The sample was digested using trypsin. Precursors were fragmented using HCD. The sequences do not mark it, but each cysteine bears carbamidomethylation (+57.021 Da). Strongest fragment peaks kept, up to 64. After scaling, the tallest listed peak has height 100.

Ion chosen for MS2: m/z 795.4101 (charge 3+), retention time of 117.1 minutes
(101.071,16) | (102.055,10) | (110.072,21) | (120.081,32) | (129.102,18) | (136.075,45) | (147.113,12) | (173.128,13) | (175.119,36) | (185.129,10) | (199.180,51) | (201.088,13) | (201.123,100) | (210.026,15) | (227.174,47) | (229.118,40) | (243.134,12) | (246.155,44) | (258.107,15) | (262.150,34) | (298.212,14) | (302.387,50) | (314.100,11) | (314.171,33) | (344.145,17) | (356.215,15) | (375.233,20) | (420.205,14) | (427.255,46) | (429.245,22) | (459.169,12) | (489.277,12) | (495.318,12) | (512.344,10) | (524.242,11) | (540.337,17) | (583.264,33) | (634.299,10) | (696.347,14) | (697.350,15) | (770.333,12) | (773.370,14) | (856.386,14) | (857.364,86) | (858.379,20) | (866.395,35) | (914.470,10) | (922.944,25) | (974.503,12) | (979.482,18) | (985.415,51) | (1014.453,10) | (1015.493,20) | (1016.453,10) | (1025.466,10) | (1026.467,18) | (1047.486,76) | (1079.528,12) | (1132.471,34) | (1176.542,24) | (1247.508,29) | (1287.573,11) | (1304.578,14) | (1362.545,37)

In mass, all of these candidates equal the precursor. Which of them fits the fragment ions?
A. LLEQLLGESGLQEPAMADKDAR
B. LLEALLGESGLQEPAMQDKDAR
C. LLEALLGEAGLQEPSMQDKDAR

LLEALLGEAGLQEPSMQDKDAR, option C. Count the b and y ions that match: 7 for A, 12 for B and 16 for C.

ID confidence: 99%
Matched peaks: imm. Q = 101.071; imm. E = 102.055; y1 = 175.119; a2 = 199.180; b2 = 227.174; y2 = 246.155; int(GEA) = 258.107; int(ALL) = 298.212; int(LEA) = 314.171; b3 = 356.215; b4 = 427.255; y4 = 489.277; a5 = 512.344; y9^2 = 524.242; b5 = 540.337; y14^2 = 773.370; y16^2 = 866.395; y17^2 = 922.944; y18^2 = 979.482; y9 = 1047.486; y20^2 = 1079.528; y10 = 1176.542; y11-NH3 = 1287.573; y11 = 1304.578